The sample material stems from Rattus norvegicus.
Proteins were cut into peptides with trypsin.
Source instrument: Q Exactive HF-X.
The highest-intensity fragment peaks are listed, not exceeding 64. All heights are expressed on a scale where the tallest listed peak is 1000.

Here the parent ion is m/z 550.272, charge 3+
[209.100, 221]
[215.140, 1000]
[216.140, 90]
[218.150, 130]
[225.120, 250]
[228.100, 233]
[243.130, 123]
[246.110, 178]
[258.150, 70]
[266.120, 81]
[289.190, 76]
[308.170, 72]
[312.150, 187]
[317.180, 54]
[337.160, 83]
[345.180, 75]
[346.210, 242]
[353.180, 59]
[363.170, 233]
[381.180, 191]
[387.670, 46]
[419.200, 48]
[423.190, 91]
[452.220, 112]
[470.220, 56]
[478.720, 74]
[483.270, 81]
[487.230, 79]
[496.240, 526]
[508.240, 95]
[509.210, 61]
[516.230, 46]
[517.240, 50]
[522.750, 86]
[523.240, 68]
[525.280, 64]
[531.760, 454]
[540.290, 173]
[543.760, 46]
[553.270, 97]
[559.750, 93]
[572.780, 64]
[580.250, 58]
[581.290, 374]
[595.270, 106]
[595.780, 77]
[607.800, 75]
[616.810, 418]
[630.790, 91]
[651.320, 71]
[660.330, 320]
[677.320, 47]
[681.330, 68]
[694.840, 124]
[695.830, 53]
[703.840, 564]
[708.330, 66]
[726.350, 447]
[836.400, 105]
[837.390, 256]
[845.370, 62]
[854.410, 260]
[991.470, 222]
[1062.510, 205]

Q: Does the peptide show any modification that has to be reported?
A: No reportable modification.

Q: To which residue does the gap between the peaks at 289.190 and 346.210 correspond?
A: Gap of 57.020 observed, consistent with residue mass 57.021 for glycine (G).

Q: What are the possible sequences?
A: ELSSAVAHQGEGHGAAK (0.99)

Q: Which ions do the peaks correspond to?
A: a2 (215.140), y15(2+) (703.840), y10(2+) (496.240), y11(2+) (531.760), y8 (726.350), y13(2+) (616.810), y12(2+) (581.290), y14(2+) (660.330), y9 (854.410), y9-NH3 (837.390), b2-H2O (225.120), y4 (346.210), internal-SSA-H2O (228.100), y10 (991.470), y11 (1062.510), b3-H2O (312.150), internal-SSA (246.110), y6 (540.290), y2 (218.150), y15-H2O(2+) (694.840), b2 (243.130), y9-H2O (836.400), y11-H2O(2+) (522.750), internal-AHQ (337.160), y5 (483.270), y10-H2O(2+) (487.230), y3 (289.190), y13-H2O(2+) (607.800), internal-SSAV (345.180), internal-VAH (308.170), y7-H2O (651.320), y11-NH3(2+) (523.240), y8-H2O (708.330), y12-NH3(2+) (572.780), b5-H2O (470.220), y9-NH3(2+) (419.200)

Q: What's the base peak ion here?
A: At m/z 215.140: a2, corresponding to the first 2 residues (EL), charge 1+, minus CO.

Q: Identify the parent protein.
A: ATP binding cassette subfamily A member 6 (Abca6, M0R890), residues 1349 to 1365; the same sequence is also encoded elsewhere (other genes: 1).